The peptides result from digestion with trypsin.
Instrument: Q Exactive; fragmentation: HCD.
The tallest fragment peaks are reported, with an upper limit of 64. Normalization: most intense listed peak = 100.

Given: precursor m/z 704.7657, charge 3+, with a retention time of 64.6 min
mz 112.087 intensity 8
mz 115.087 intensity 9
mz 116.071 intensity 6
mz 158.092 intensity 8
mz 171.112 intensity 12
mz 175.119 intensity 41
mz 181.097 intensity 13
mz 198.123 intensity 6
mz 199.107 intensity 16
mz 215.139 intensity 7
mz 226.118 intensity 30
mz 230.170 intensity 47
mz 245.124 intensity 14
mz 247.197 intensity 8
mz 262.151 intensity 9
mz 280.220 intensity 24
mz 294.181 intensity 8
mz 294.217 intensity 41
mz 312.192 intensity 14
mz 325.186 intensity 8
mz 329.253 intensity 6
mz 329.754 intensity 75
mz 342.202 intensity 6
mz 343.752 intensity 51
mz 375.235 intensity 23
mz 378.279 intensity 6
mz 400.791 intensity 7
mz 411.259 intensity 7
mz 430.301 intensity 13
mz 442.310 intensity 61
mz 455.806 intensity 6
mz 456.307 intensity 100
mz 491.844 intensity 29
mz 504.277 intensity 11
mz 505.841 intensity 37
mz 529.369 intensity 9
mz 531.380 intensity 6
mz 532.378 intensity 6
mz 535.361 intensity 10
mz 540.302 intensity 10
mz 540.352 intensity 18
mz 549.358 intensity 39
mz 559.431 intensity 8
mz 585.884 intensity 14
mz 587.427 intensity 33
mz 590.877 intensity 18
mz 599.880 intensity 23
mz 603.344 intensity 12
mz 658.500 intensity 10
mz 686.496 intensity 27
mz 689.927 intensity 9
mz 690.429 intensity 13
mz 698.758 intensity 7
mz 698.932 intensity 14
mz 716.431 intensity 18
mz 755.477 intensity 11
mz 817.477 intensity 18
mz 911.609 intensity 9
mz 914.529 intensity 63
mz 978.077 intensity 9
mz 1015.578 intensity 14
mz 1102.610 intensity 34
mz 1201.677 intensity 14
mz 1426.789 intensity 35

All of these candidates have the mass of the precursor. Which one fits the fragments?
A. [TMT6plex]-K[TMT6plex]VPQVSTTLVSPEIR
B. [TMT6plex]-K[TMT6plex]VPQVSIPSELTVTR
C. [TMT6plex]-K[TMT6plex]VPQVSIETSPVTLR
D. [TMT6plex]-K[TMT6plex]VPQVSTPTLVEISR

D, that is, [TMT6plex]-K[TMT6plex]VPQVSTPTLVEISR.

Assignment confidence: 99%
Fragment assignments:
175.119,y1
262.151,y2
375.235,y3
504.277,y4
603.344,y5
716.431,y6
817.477,y7
914.529,y8
1015.578,y9
1102.610,y10
1201.677,y11
1426.789,y13
587.427,b1
294.217,b1++
686.496,b2
343.752,b2++
911.609,b4
456.307,b4++
505.841,b5++
549.358,b6++
599.880,b7++
698.932,b9++
755.477,b10++
158.092,y1-NH3
245.124,y2-NH3
540.352,b6-H2O++
590.877,b7-H2O++
689.927,b9-H2O++
559.431,a1
658.500,a2
698.758,prec-H2O+++
171.112,int TP-CO
181.097,int TP-H2O
198.123,int PQ-CO
199.107,int TP
215.139,int TL
226.118,int PQ
294.181,int PTL-H2O
312.192,int PTL
325.186,int VPQ
342.202,int LVE
411.259,int PTLV
540.302,int PTLVE
112.087,imm. R-NH3
230.170,intact tag
690.429,b9-H2O++ isotope